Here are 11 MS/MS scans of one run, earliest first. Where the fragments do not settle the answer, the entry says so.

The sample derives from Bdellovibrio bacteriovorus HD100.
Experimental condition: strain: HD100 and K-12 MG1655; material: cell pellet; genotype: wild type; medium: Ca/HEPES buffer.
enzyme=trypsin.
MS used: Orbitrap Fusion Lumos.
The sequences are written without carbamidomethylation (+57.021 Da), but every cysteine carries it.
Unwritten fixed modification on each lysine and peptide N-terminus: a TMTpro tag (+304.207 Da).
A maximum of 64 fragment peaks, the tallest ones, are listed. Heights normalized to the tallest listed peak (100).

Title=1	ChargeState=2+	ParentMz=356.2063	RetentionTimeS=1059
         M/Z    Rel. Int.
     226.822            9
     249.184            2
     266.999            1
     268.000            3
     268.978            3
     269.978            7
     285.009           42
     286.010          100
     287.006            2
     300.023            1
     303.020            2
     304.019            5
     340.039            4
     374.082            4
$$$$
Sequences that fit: unknown

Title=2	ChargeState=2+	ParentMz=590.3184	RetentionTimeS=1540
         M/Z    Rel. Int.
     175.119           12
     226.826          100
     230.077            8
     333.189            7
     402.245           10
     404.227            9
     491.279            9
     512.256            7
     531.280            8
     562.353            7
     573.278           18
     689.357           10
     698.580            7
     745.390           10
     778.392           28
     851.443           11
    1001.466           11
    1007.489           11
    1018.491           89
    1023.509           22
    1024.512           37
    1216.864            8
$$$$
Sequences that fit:
  GESAEVQR [moderate]
Marked peaks:
175.119: y1
402.245: y3
491.279: b2
689.357: y6
778.392: b5

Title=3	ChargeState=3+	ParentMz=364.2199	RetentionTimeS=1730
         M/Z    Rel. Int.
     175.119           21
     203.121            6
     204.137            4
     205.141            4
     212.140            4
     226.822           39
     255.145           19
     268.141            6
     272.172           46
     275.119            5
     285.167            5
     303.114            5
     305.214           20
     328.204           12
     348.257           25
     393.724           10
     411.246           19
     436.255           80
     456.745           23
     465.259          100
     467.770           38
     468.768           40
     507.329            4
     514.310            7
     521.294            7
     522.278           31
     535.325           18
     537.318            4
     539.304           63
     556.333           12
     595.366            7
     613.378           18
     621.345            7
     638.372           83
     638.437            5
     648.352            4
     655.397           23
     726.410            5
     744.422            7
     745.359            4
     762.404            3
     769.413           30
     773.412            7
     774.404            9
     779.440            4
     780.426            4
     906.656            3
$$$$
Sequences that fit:
  MGARVPR [very weak]
Marked peaks:
175.119: y1
255.145: y2-NH3
272.172: y2
285.167: int(GAR)
305.214: cleaved tag
328.204: y6²⁺
436.255: b1
638.372: y6-NH3
655.397: y6

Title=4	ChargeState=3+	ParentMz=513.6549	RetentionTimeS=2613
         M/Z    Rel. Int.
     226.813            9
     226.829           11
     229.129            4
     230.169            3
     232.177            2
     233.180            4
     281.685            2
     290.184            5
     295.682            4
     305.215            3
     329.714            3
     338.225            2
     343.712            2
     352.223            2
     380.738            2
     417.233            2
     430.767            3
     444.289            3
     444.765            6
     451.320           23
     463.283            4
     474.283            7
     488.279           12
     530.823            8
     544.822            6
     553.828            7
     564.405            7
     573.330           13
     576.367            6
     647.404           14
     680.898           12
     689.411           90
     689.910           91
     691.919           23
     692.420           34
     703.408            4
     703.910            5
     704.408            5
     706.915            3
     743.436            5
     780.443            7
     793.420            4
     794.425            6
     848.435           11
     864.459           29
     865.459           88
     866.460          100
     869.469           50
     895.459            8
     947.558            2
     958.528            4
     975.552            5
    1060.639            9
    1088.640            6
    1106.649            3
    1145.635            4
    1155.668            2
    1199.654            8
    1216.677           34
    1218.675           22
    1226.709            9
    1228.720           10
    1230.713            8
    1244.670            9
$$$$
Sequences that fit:
  REIGQSIK [strong]
Elemental formula: C55[13C]14H121N15[15N]4O19
Backbone bonds with an ion: 6 of 7
Protein match: Small ribosomal subunit protein uS13 (rpsM, Q6MJ33)
Location: 72-79
Marked peaks:
295.682: b2²⁺
305.215: cleaved tag
343.712: b3-NH3²⁺
352.223: b3²⁺
380.738: b4²⁺
444.765: b5²⁺
451.320: y1
488.279: b6²⁺
530.823: y7-H2O²⁺
544.822: b7²⁺
564.405: y2
573.330: b2-NH3
743.436: b4-NH3
947.558: a6
958.528: b6-NH3
975.552: b6
1060.639: y7-H2O
1088.640: b7

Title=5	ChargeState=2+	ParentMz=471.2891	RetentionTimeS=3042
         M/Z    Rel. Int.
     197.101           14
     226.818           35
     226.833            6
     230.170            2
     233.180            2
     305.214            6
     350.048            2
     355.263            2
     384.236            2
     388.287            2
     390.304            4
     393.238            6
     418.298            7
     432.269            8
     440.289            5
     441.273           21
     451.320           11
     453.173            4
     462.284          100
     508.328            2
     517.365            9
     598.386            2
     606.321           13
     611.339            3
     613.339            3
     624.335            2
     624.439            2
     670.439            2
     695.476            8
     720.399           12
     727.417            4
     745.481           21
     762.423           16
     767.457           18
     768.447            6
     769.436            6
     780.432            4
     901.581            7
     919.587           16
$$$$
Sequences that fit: no reliable match

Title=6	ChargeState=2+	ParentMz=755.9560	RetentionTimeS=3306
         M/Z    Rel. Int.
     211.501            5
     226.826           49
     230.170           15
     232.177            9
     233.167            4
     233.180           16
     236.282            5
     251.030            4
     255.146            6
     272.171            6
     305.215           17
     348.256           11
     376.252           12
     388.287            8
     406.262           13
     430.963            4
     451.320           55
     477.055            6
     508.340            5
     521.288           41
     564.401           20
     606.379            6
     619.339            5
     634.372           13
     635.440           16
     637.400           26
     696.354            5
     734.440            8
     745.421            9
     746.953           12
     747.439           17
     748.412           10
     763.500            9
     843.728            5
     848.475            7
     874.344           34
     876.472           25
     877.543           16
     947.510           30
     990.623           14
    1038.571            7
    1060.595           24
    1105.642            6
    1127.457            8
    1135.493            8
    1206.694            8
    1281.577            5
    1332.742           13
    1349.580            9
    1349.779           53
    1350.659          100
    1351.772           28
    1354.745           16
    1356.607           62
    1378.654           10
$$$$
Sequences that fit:
  SLENQALK [weak]
  SELNQALK [very weak]
These differ by one swap of neighbours.
Marked peaks for the leading candidate:
305.215: cleaved tag
451.320: y1
564.401: y2
606.379: a3
634.372: b3
635.440: y3
746.953: prec-H2O²⁺
747.439: prec-NH3²⁺
748.412: b4
763.500: y4
848.475: a5
876.472: b5
877.543: y5
947.510: b6
1060.595: b7

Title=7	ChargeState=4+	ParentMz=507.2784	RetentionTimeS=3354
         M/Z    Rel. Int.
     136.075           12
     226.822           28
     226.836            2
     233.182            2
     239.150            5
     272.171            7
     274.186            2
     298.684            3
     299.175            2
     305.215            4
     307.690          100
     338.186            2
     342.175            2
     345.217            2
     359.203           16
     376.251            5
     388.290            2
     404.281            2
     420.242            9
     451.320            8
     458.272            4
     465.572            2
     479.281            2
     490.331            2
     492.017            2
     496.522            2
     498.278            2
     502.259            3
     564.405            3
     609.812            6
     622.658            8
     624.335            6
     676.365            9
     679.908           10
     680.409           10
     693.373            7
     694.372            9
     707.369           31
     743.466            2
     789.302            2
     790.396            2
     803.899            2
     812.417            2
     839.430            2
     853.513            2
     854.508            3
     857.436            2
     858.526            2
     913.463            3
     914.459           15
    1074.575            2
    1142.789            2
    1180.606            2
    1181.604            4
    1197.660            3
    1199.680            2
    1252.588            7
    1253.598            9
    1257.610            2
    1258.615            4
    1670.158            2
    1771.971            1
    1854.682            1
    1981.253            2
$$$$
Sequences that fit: unknown

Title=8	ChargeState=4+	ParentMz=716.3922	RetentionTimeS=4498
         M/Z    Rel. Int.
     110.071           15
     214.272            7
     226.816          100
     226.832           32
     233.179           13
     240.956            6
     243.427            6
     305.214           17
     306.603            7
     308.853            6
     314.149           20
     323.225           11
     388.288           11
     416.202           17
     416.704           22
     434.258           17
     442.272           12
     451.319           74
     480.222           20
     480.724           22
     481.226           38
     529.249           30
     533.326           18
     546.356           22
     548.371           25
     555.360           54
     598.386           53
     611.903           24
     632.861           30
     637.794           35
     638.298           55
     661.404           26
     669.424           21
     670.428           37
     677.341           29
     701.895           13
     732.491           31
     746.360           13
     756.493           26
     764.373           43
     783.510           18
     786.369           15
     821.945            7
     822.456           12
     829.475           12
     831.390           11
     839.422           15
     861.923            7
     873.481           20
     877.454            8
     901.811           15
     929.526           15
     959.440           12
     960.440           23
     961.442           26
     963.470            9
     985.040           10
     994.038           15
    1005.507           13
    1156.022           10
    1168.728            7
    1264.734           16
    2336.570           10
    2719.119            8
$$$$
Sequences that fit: no peptide assigned

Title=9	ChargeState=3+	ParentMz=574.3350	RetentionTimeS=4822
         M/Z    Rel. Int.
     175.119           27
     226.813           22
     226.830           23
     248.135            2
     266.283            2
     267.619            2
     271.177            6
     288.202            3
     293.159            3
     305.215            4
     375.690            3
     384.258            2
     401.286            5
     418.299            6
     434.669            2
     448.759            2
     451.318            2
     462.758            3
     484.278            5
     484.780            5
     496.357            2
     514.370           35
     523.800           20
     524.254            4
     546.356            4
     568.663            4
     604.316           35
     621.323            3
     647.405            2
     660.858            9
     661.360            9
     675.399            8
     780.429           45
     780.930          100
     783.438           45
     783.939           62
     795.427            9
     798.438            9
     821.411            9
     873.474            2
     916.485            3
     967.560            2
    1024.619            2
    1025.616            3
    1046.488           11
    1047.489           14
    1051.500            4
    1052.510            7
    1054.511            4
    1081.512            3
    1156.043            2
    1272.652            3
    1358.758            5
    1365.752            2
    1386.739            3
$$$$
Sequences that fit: no peptide assigned

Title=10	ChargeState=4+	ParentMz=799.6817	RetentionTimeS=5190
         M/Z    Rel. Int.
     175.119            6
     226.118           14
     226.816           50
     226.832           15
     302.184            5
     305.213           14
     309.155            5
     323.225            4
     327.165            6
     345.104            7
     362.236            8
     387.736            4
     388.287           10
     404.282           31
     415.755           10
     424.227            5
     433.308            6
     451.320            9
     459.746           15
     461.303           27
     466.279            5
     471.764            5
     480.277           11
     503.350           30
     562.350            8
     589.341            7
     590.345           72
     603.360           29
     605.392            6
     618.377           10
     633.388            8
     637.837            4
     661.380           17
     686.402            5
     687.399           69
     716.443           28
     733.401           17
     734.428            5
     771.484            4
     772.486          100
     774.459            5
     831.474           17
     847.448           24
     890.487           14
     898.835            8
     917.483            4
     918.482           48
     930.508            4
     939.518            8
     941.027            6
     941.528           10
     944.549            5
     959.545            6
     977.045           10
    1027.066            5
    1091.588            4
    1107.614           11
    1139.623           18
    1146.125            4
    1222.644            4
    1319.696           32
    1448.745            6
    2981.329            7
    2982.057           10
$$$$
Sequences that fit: no confident match

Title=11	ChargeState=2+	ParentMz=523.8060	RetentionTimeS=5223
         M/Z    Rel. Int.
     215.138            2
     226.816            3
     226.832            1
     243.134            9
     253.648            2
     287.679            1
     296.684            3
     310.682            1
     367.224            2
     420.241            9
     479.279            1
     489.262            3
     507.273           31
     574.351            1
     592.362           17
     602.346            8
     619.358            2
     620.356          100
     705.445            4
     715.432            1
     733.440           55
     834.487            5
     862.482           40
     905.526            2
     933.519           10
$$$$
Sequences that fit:
  EVVAEVP [very weak]
Marked peaks:
215.138: y2